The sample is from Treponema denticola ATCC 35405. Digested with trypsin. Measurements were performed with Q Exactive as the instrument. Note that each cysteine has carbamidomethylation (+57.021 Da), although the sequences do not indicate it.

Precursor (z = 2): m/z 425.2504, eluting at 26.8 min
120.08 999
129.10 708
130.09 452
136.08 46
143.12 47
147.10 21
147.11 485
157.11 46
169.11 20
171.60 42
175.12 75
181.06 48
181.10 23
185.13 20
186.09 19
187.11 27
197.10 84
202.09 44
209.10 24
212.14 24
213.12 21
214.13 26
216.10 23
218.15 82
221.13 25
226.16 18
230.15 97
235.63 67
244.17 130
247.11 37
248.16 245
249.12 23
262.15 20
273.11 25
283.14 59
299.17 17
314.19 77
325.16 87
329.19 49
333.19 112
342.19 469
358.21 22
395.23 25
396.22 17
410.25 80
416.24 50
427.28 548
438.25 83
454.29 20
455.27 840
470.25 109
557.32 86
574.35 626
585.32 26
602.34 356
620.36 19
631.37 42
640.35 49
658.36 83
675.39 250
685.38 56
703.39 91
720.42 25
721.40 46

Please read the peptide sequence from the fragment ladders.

The neutral mass is 848.486 Da for the 2+ precursor at m/z 425.2504.

y series, C-terminal residue first, counted from water plus a proton (19.018):
y1 147.11: +128.09 = K
y2 248.16: +101.05 = T
y3 395.23: +147.07 = F
Interval from the last y ion to the full peptide (MH+): 454.26 = a gap (residues unknown)

b fragments, read from the N-terminus, starting with one proton (1.007):
b2 214.13: +213.12 = a gap (could be G + R, or N + V, in either order)
b3 342.19: +128.06 = Q
b4 455.27: +113.08 = L/I
b5 602.34: +147.07 = F
b6 703.39: +101.05 = T
Remainder from the last b ion to MH+ minus water: 128.09 = K

From these steps alone: [gap 213.12]QLFTK. L = Leu or Ile.

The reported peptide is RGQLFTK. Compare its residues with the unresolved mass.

Gap 213.12 -> RG (213.123)
Whole peptide: calculated 848.487 Da, measured 848.486.

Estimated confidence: 99%
Identified fragments: 120.08 = Imm-F | 129.10 = y(1)-H2O | 130.09 = y(1)-NH3 | 147.11 = y(1) | 186.09 = internal GQ | 197.10 = b(2)-NH3 | 214.13 = b(2) | 221.13 = internal FT-CO | 230.15 = y(2)-H2O | 248.16 = y(2) | 249.12 = internal FT | 299.17 = internal GQL | 314.19 = a(3) | 325.16 = b(3)-NH3 | 342.19 = b(3) | 395.23 = y(3) | 416.24 = precursor-H2O²⁺ | 427.28 = a(4) | 438.25 = b(4)-NH3 | 455.27 = b(4) | 574.35 = a(5) | 585.32 = b(5)-NH3 | 602.34 = b(5) | 675.39 = a(6) | 685.38 = b(6)-H2O | 703.39 = b(6)